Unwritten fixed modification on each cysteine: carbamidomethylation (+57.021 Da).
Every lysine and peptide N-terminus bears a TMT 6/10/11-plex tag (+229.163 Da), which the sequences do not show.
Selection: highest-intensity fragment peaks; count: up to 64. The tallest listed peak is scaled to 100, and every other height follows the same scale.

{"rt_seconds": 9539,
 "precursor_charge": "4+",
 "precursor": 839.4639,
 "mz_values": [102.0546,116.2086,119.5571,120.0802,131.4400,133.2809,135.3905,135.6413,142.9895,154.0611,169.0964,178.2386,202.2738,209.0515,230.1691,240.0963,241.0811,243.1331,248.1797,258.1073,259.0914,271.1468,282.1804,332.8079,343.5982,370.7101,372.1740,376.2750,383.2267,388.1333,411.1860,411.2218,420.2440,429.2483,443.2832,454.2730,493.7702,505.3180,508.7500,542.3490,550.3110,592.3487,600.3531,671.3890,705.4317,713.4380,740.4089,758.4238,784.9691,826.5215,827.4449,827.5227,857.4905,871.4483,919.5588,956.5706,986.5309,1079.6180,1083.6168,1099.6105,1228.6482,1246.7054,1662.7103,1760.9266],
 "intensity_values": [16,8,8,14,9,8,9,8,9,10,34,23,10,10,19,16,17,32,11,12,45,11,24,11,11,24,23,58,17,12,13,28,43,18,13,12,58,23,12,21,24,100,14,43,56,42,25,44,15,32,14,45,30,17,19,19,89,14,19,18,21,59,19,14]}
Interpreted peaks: [(592.3487, "y3"), (986.5309, "b8"), (1246.7054, "y9"), (376.2750, "y1"), (705.4317, "y4"), (758.4238, "b6"), (671.3890, "b5"), (857.4905, "b7"), (411.2218, "internal PALE"), (740.4089, "b6-H2O"), (282.1804, "internal IPA"), (372.1740, "internal ELE"), (505.3180, "y2"), (542.3490, "b4"), (1228.6482, "b10"), (230.1691, "cleaved tag"), (919.5588, "y6"), (1099.6105, "b9"), (102.0546, "imm(E)"), (443.2832, "b3"), (388.1333, "internal EEE")]
Best hit: AAAVESVELEEEVIPALEPTETLLSEK
Confidence: 0.99
Modifications: only the fixed ones | Theoretical neutral mass: 3353.8111 Da | Intensity explained: 48% | Backbone bonds with an ion: 14 of 26 | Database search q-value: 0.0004 | Source protein: Bcl-2 Bcl-2 homology region 1-3 domain-containing protein (BCL2L13, A0ABI7YY40) | Position in protein: 385-411 | Taxon: Felis catus | Measured neutral mass: 3353.826 Da

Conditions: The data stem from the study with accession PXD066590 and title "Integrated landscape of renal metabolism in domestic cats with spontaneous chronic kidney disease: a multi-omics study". Sample organism: Felis catus. The sample: material: kidney cortex. The proteins were cleaved with trypsin. Instrument = Orbitrap Fusion Lumos.